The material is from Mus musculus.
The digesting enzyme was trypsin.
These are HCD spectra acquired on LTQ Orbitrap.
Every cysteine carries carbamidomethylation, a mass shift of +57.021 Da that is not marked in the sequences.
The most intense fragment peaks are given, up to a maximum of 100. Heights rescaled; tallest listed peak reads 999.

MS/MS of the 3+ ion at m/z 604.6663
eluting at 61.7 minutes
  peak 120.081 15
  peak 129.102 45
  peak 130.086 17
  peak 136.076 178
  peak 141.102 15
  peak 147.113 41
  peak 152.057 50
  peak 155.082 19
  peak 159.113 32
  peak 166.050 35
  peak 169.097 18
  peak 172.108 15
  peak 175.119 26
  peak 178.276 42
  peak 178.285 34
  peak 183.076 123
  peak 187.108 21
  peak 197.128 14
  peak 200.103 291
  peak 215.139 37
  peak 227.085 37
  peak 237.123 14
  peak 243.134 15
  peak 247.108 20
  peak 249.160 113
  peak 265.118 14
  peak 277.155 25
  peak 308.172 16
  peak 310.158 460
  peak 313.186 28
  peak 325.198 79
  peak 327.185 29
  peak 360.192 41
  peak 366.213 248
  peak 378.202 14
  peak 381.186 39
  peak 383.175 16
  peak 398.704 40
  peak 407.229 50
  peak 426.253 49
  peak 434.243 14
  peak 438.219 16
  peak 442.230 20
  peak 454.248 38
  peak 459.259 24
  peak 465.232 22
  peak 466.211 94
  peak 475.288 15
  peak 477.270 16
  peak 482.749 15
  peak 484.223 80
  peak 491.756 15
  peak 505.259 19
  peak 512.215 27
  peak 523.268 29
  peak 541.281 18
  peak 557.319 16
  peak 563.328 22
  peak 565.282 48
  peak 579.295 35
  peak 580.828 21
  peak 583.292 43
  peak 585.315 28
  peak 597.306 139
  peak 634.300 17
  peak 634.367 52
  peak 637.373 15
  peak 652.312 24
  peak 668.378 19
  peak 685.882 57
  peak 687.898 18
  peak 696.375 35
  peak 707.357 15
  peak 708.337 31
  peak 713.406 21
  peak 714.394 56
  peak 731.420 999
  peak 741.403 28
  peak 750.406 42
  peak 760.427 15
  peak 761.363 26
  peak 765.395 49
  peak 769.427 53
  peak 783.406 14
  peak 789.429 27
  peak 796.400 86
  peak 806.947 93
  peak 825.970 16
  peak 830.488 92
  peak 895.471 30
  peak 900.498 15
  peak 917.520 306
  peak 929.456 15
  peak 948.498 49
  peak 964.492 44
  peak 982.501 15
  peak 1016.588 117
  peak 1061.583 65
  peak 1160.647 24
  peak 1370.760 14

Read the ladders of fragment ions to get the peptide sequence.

The neutral mass calculated from the precursor m/z 604.6663 and charge 3+ is 1810.977 Da.

Reading the y ions from the C-terminus, with water plus a proton (19.018) as the start:
y1 147.113: +128.095 = K
y3 407.229: +260.116 = a mass that would fit L/I + M(+15.99), or P + Y
y4 563.328: +156.099 = R
y5 634.367: +71.039 = A
y6 731.420: +97.053 = P
y7 830.488: +99.068 = V
y8 917.520: +87.032 = S
y9 1016.588: +99.068 = V
y10 1370.760: +354.172 = K(+226.08)
The gap from the last y ion to the whole peptide (MH+) is 441.22, which corresponds to a gap, left open

b ions read from the N-terminal end; the starting point is a proton (1.007):
b2 200.103: +199.096 = a mass that would fit A + Q
b3 313.186: +113.083 = L/I
b4 442.230: +129.044 = E
b5 796.400: +354.170 = K(+226.08)
b6 895.471: +99.071 = V
b7 982.501: +87.030 = S

Combined: [199.096 Da]LEK(bio)VSVPAR[260.116 Da]K. These steps give only the mass of each gap. L stands for leucine or isoleucine, which have the same mass.

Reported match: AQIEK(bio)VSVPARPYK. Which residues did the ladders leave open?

The gap of 199.096 is AQ, calculated 199.096.
The gap of 260.116 is PY, calculated 260.116.
Whole peptide: calculated 1810.976 Da, measured 1810.977.

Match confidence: probable
Peaks accounted for: 731.42 -> y6, 917.52 -> y8, 200.10 -> b2, 366.21 -> y6++, 136.08 -> immonium Y, 597.31 -> internal IEK(bio), 183.08 -> b2-NH3, 1016.59 -> y9, 466.21 -> internal EK(bio)-H2O, 806.95 -> y12++, 830.49 -> y7, 796.40 -> b5, 484.22 -> internal EK(bio), 325.20 -> internal PAR, 685.88 -> y10++, 714.39 -> y6-NH3, 634.37 -> y5, 407.23 -> y3, 426.25 -> internal K(bio)V-CO, 565.28 -> internal EK(bio)V-H2O, 129.10 -> y1-H2O, 964.49 -> b7-H2O, 583.29 -> internal EK(bio)V, 750.41 -> y11++, 147.11 -> y1, 398.70 -> b5++, 454.25 -> internal K(bio)V, 215.14 -> internal IE-CO, 579.30 -> internal IEK(bio)-H2O, 696.38 -> internal IEK(bio)V, 159.11 -> internal VS-CO, 895.47 -> b6, 523.27 -> internal K(bio)VS-H2O, 741.40 -> y11-H2O++, 585.32 -> internal PARPY, 313.19 -> b3, 459.26 -> y8++, 563.33 -> y4, 187.11 -> internal VS, 442.23 -> b4, 541.28 -> internal K(bio)VS, 169.10 -> internal PA, 130.09 -> y1-NH3, 172.11 -> a2, 482.75 -> b7-H2O++, 491.76 -> b7++, 243.13 -> internal IE, 982.50 -> b7, 900.50 -> y8-NH3, 141.10 -> internal PA-CO, 197.13 -> internal VP, 1370.76 -> y10